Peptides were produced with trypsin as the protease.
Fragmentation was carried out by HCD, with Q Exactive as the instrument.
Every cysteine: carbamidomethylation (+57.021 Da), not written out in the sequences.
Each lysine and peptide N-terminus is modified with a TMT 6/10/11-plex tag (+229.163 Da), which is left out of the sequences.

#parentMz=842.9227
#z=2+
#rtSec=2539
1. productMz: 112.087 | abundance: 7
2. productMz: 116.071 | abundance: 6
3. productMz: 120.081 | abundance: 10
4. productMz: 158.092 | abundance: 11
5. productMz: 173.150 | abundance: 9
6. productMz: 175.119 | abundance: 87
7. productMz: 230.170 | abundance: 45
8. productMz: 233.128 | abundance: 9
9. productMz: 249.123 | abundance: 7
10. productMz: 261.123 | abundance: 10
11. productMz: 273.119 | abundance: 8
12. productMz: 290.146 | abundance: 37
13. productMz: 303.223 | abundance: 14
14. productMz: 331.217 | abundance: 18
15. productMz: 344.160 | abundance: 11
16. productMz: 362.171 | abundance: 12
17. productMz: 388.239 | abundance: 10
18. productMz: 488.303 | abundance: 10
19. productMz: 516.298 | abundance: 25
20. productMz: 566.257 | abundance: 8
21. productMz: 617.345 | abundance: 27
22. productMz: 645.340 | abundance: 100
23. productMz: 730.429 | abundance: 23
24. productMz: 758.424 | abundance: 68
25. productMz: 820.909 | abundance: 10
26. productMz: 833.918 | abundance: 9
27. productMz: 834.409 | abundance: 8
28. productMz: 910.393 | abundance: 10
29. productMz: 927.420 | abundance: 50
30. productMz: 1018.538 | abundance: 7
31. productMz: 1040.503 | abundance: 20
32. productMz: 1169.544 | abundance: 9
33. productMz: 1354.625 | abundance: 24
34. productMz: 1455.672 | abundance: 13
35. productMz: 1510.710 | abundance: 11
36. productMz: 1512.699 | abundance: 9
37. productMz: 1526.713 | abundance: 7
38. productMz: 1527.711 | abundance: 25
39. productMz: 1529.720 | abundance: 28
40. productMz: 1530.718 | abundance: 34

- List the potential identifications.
  1. TGQEIPYTFEDR (0.99)

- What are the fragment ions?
  645.340	b4
175.119	y1
758.424	b5
927.420	y7
230.170	intact tag
290.146	y2
617.345	a4
516.298	b3
1354.625	y11
730.429	a5
1040.503	y8
331.217	b1
303.223	a1
362.171	PYT internal
344.160	PYT-H2O internal
158.092	y1-NH3
261.123	PY internal
388.239	b2
488.303	a3
910.393	y7-NH3
120.081	imm F
233.128	PY-CO internal
833.918	precursor-H2O^2+
1169.544	y9
834.409	precursor-NH3^2+
273.119	y2-NH3
566.257	y4
249.123	TF internal
1018.538	b7
112.087	imm R-NH3

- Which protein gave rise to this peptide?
  Serine hydroxymethyltransferase (Shmt2, A6HQW0), residues 303 to 314.

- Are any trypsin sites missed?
  The peptide contains none.

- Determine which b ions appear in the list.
  b1, b2, b3, b4, b5 and b7.

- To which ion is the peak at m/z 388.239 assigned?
  That peak, m/z 388.239, is b2: the first 2 residues (TG), charge 1+.